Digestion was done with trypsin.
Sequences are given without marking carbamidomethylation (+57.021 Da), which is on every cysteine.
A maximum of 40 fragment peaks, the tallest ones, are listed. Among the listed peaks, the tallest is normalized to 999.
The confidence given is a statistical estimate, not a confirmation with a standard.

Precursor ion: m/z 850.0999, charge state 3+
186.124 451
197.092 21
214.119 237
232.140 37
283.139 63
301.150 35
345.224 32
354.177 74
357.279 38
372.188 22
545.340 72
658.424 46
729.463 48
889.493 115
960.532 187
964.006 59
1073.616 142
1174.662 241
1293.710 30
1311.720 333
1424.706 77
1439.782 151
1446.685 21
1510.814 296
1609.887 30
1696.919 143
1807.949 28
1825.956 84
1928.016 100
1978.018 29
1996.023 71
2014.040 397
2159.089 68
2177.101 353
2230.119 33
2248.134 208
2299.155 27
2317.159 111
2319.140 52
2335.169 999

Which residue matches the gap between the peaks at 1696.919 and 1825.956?
Gap 129.037: glutamate (E), residue mass 129.043.

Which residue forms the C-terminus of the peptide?
That is arginine (R).

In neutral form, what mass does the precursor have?
The value is 2547.278 Da, the product of (m/z − 1.00728) and 3.

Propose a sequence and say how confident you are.
NVSAYSTESVAQHTLACALSLLGR
Certainty: secure, 99%

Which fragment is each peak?
m/z 2335.169: y22
m/z 186.124: a2
m/z 2014.040: y19
m/z 2177.101: y20
m/z 1311.720: y12
m/z 1510.814: y14
m/z 1174.662: y11
m/z 214.119: b2
m/z 2248.134: y21
m/z 960.532: y9
m/z 1439.782: y13
m/z 1696.919: y16
m/z 1073.616: y10
m/z 889.493: y8
m/z 2317.159: b22
m/z 1825.956: y17
m/z 354.177: b4-H2O
m/z 545.340: y5
m/z 1996.023: y19-H2O
m/z 2159.089: y20-H2O
m/z 283.139: b3-H2O
m/z 964.006: y18 2+
m/z 729.463: y7
m/z 658.424: y6
m/z 232.140: y2
m/z 301.150: b3
m/z 2230.119: y21-H2O
m/z 345.224: y3
m/z 1609.887: y15
m/z 1293.710: y12-H2O
m/z 1807.949: y17-H2O
m/z 2299.155: b22-H2O
m/z 372.188: b4
m/z 197.092: b2-NH3

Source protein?
Hydroxyacid dehydrogenase (B0X56_06060, A0ABD6QWB8, Helicobacter pylori), residues 95 to 118; the same sequence is also encoded elsewhere (other genes: 37).

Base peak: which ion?
m/z: 2335.169 | Ion: y22 | Description: the last 22 residues (SAYSTESVAQHTLACALSLLGR), charge 1+

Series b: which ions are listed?
b2, b3, b4 and b22.